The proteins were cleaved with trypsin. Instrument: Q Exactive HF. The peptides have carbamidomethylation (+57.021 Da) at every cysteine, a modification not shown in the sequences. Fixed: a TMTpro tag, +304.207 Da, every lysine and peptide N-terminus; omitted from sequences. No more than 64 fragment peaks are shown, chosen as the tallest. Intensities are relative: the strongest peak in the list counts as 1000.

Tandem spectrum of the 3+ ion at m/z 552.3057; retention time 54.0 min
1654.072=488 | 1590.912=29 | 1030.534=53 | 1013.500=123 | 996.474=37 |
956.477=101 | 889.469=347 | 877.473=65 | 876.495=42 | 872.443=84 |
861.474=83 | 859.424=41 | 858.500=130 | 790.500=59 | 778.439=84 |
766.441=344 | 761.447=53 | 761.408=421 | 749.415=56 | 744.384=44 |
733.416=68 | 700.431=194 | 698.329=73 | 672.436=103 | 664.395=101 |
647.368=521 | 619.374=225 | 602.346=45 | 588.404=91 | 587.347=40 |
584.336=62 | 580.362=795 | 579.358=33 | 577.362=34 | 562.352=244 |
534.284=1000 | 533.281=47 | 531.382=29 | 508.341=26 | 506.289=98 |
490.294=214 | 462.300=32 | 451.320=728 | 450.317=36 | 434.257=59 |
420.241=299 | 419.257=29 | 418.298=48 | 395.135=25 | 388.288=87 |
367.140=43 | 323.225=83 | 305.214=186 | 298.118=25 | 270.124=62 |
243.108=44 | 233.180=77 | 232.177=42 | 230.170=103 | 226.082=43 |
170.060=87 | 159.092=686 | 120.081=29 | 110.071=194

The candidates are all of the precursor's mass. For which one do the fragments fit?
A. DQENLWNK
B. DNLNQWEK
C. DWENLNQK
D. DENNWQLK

B, DNLNQWEK. The counts of b and y ions that match are 2 for A, 8 for B, 2 for C and 2 for D.

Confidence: 0.99
Interpreted peaks:
y1 +K	451.32
y2 +E	580.36
y3 +W	766.44
b1 +D	420.24
b2 +N	534.28
b3 +L	647.37
b4 +N	761.41
b5 +Q	889.47
y2-H2O	562.35
y3-NH3	749.42
y4-H2O	876.50
y4-NH3	877.47
b4-NH3	744.38
b5-NH3	872.44
a2	506.29
a3	619.37
a4	733.42
a5	861.47
int(NQ)	243.11
imm W	159.09
cleaved tag	305.21